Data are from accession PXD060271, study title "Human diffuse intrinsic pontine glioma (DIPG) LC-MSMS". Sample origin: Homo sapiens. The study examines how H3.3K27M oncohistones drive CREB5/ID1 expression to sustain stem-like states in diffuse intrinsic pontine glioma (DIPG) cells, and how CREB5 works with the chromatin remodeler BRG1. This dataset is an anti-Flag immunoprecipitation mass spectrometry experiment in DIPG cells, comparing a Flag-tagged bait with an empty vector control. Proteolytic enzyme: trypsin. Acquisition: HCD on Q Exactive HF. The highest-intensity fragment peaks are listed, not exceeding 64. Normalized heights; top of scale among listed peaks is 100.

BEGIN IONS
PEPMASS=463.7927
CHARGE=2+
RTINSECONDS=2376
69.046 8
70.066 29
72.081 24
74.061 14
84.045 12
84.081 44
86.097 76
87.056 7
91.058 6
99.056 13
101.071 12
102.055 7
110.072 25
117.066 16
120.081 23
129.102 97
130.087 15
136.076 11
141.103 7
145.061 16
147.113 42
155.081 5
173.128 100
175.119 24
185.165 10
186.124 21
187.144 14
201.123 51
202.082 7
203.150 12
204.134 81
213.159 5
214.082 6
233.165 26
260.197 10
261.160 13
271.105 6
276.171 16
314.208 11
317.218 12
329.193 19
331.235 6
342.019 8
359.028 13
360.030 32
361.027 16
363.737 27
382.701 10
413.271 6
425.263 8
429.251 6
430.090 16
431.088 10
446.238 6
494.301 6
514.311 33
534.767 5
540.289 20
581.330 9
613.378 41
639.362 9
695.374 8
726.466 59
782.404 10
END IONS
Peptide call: TVIVK(+57.02)GPR
Match probability: 0.75
Measured neutral mass: 925.571 Da
Matched peaks: imm P at 70.07, imm V at 72.08, a1 at 74.06, imm L/I at 86.10, a2 at 173.13, y1 at 175.12, b2 at 201.12, b3 at 314.21, y3 at 329.19, y6(2+) at 363.74, y4 at 514.31, y5 at 613.38, y6 at 726.47